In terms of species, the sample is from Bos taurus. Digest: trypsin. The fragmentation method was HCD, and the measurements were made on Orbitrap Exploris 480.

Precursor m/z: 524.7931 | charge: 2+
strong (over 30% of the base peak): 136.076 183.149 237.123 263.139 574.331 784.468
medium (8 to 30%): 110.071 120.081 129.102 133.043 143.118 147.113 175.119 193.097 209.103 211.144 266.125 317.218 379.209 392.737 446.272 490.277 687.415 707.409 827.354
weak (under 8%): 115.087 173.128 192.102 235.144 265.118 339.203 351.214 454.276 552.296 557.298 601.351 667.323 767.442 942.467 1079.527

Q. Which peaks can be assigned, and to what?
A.
ion	m/z
immonium Y	136.08
y1	175.12
int PL-CO	183.15
int PL	211.14
a2	237.12
b2	265.12
int PLQ	339.20
y7^2	392.74
y4	446.27
y5	574.33
y6	687.42
y7-NH3	767.44
y7	784.47

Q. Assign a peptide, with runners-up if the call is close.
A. TYPLQGLTR (prob. 0.99)

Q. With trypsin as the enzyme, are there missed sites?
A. Zero.

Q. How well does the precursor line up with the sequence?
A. By calculation the m/z is 524.7929, which means an error of +0.3 ppm.

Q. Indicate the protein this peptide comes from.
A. Cell adhesion molecule 1 (CADM1, A0AAA9SW30), residues 253 to 261.

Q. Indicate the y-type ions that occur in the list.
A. y1, y4, y5, y6 and y7.